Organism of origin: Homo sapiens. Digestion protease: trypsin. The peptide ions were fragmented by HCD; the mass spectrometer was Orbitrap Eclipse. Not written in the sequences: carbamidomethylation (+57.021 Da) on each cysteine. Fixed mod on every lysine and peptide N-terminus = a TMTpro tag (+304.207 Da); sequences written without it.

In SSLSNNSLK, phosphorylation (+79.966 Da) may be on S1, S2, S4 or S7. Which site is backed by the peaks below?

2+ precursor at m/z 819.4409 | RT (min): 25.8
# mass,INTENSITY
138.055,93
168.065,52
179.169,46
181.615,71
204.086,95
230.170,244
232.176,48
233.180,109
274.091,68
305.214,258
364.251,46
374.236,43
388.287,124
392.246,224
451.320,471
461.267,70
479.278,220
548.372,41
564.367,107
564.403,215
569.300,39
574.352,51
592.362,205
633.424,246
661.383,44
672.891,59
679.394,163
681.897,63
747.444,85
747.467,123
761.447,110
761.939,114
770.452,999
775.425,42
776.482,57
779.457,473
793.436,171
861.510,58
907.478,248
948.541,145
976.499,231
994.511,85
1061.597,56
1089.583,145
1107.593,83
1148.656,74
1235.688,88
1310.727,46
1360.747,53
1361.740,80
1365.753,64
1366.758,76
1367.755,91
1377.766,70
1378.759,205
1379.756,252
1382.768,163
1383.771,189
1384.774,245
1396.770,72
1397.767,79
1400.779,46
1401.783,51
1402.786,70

A modification at S7 accounts for b4 at 679.394, b5 at 793.436 and b6 at 907.478, whereas one at S4 does not. b2 at 479.278, b3 at 592.362 and b6 at 907.478: consistent with S7, not with S2. Localization to S7 is in line with b1 at 392.246, b2 at 479.278 and b6 at 907.478; localization to S1 is not. It sits on S7: SSLSNNS(+79.97)LK.

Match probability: 99%
Peak assignments: cleaved tag = 305.214 | a1 = 364.251 | y4-H3PO4++ = 374.236 | b1 = 392.246 | y1 = 451.320 | b2-H2O = 461.267 | b2 = 479.278 | a3 = 564.367 | y2 = 564.403 | b3-H2O = 574.352 | b3 = 592.362 | y3-H3PO4 = 633.424 | b4-H2O = 661.383 | b4 = 679.394 | y4-H3PO4 = 747.467 | p-H3PO4++ = 770.452 | b5-H2O = 775.425 | b5 = 793.436 | y5-H3PO4 = 861.510 | b6 = 907.478 | y6-H3PO4 = 948.541 | b7-H3PO4 = 976.499 | b8-H3PO4 = 1089.583 | y8-H3PO4 = 1148.656